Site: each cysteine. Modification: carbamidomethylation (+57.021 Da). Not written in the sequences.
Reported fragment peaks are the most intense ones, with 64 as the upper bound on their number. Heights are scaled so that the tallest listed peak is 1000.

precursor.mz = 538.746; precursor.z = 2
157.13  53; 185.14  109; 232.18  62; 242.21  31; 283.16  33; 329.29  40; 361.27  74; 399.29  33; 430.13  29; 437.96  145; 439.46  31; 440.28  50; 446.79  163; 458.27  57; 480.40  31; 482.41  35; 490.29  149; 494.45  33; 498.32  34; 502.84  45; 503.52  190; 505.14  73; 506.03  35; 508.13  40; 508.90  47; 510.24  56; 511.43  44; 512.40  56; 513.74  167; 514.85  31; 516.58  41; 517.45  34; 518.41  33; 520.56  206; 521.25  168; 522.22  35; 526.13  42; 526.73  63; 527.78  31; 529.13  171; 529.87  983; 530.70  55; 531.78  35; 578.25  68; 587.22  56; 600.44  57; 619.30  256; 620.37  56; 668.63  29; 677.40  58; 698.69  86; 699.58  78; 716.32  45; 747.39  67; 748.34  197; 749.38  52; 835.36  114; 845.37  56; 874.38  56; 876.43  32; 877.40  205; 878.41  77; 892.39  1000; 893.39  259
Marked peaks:
232.18,y2+ +GR
361.27,y3+ +E
490.29,y4+ +E
619.30,y5+ +E
748.34,y6+ +E
835.36,y7+ +S
892.39,y8+ +G
446.79,y8++
503.52,y9++ +L
185.14,b2+ +AL
242.21,b3+ +G
329.29,b4+ +S
458.27,b5+ +E
587.22,b6+ +E
716.32,b7+ +E
845.37,b8+ +E
437.96,y8-H2O++
440.28,b5-H2O+
529.87,precursor-H2O++
620.37,y5+ iso1
749.38,y6+ iso1
893.39,y8+ iso1
Candidates:
1) ALGSEEEEGR 0.99
Modifications: none | Calculated mass: 1075.4782 Da | Matched intensity: 61% | Bond coverage: 8 of 9 | Residues whose order the peaks leave open: G9-R10

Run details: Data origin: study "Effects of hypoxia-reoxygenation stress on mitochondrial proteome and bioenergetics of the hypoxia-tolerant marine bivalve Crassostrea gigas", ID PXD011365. The sample analysed here came from Magallana gigas. The sample: material: gill mitochondria; extract: phosphoprotein-enriched mitochondrial proteins. Proteins were cut into peptides with trypsin. MS2 resolution: low (0.5 m/z tolerance).